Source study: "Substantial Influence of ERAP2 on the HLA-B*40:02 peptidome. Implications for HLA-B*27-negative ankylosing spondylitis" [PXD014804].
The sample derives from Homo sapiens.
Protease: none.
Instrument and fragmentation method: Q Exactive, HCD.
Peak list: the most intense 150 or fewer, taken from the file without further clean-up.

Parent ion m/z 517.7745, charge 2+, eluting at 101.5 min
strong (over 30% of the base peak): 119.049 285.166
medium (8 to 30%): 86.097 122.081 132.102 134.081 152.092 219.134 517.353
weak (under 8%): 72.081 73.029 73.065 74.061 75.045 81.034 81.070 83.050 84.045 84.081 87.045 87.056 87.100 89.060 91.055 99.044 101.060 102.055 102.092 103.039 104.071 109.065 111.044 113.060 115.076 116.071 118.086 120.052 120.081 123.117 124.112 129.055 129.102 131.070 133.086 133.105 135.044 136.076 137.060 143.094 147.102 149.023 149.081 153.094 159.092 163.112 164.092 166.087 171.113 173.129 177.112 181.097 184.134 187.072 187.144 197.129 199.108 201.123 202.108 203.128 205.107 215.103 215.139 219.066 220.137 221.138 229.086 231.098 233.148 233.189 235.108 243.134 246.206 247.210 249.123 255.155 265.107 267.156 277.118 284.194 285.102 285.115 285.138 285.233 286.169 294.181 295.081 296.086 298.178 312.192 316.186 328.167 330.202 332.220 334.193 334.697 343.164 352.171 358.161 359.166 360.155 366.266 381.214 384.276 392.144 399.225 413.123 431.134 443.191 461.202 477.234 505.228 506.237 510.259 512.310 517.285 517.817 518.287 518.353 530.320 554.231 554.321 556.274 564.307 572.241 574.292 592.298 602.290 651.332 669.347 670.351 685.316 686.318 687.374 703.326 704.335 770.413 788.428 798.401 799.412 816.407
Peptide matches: {"LEDFPTISL": "99%"}
Chemical formula: C48H75N9O16; Mass error: +1.2 ppm; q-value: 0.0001; Protein match: Squalene synthase (FDFT1, P37268); Protein's organism: Homo sapiens; Neutral mass: 1033.534 Da; Order not fixed by the main ion series: L1-E2, P5-T6
Identified fragments:
132.102 y1
219.134 y2
332.220 y3
530.320 y5
243.134 b2
358.161 b3
505.228 b4
703.326 b6
816.407 b7
201.123 y2-H2O
512.310 y5-H2O
685.316 b6-H2O
798.401 b7-H2O
215.139 a2
477.234 a4
294.181 int PTI-H2O
312.192 int PTI
360.155 int DFP
392.144 int EDF
399.225 int PTIS
461.202 int DFPT
74.061 immonium T
84.045 immonium E-H2O
86.097 immonium L/I
102.055 immonium E
120.081 immonium F
87.100 immonium L/I iso1
133.105 y1 iso1
220.137 y2 iso1
221.138 y2 iso2
359.166 b3 iso1
686.318 b6-H2O iso1
704.335 b6 iso1